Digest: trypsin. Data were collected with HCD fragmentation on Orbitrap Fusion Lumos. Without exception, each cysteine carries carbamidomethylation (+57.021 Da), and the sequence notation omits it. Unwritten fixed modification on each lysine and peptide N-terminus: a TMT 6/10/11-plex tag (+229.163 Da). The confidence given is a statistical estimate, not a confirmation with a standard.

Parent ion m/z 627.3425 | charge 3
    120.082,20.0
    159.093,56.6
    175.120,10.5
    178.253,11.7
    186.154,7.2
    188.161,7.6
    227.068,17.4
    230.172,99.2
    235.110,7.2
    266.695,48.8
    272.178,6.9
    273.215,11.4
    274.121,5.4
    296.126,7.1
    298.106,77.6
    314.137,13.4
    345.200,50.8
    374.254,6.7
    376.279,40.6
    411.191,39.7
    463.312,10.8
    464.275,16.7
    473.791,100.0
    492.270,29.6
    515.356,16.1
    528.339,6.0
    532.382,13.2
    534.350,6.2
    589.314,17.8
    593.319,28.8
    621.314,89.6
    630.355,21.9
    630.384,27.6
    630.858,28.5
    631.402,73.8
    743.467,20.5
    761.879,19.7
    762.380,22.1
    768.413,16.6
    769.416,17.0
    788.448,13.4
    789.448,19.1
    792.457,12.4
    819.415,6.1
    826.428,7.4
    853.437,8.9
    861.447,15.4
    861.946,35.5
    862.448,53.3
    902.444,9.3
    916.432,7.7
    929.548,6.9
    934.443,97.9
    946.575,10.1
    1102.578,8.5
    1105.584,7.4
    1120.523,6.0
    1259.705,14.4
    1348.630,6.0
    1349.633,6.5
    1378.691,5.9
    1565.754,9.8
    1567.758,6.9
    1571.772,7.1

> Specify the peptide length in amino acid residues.
11 amino acid residues.

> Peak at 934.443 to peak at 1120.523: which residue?
Between the peaks lies a gap of 186.080, matching tryptophan (W), for which the residue mass is 186.079.

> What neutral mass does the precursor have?
(m/z − 1.00728) × 3 = 1879.006 Da.

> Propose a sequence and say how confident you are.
{"DFEPTDWLDRK": 0.99}

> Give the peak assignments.
F immonium (120.082), W immonium (159.093), cleaved tag (230.172), y2²⁺ (266.695), int PTD-H2O (296.126), int PTD (314.137), b1 (345.200), y1 (376.279), a2 (464.275), y5²⁺ (473.791), b2 (492.270), y2-NH3 (515.356), y2 (532.382), a3 (593.319), b3 (621.314), y8²⁺ (630.355), y3-NH3 (630.384), y8²⁺ 13C (630.858), y4-NH3 (743.467), y10²⁺ (768.413), b5 (819.415), b6-H2O (916.432), y5-NH3 (929.548), b6 (934.443), y5 (946.575), b7 (1120.523), y8 (1259.705), b9 (1348.630), b9 13C (1349.633)